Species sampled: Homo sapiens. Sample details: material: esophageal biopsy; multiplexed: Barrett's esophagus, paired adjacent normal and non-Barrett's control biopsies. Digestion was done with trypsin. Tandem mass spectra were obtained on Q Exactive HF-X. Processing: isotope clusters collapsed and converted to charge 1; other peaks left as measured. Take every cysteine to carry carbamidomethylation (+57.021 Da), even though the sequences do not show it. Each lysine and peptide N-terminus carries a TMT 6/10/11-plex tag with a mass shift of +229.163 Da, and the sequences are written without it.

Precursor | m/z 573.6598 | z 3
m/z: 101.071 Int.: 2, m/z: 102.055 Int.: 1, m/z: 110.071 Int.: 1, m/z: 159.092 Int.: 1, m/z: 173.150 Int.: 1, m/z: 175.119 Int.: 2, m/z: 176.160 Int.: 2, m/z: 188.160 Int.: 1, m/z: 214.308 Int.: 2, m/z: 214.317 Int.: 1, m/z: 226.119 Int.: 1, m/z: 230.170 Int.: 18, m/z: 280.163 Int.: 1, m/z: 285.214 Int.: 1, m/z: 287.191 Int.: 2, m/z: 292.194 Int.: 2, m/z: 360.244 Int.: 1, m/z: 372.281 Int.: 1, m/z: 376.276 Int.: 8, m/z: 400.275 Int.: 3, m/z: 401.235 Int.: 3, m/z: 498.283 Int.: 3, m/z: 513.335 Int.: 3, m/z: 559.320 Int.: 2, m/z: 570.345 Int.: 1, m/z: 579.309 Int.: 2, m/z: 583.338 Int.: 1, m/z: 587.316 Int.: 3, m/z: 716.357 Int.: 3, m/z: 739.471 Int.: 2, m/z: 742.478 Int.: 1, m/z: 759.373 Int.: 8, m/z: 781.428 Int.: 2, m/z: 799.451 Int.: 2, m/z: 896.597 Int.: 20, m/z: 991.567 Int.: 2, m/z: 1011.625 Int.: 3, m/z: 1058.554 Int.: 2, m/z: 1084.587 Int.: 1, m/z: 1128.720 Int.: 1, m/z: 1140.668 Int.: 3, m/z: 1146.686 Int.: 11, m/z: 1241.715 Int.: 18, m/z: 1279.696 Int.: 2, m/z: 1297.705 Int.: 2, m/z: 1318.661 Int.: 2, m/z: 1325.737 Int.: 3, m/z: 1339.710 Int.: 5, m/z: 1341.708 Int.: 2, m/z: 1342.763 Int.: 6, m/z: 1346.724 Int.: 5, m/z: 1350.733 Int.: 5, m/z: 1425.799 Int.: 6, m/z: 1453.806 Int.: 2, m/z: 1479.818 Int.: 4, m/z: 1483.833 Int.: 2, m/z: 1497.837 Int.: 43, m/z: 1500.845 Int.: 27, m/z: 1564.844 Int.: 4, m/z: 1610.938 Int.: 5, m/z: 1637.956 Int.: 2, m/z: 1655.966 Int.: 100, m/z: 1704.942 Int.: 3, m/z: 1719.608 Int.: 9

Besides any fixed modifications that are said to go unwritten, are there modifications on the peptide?
Yes. Modification list: oxidation on M1.

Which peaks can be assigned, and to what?
m/z 376.276: y1 +K
m/z 896.597: y3 +YK
m/z 1011.625: y4 +D
m/z 1140.668: y5 +E
m/z 1241.715: y6 +T
m/z 1342.763: y7 +T
m/z 1325.737: y7-NH3
m/z 759.373: b5-CH4SO
m/z 1279.696: b7-CH4SO
m/z 102.055: imm. E
m/z 230.170: tag ion

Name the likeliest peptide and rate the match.
M(ox)TTEDYKK
How sure: very high, 99%

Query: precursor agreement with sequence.
Theory gives m/z 573.6582; the error is then +2.7 ppm.

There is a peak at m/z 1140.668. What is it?
m/z 1140.668 represents y5, namely the last 5 residues (EDYKK), charge 1+.

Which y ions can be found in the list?
y1, y3, y4, y5, y6 and y7.

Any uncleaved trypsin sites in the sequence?
1 skipped, after K7.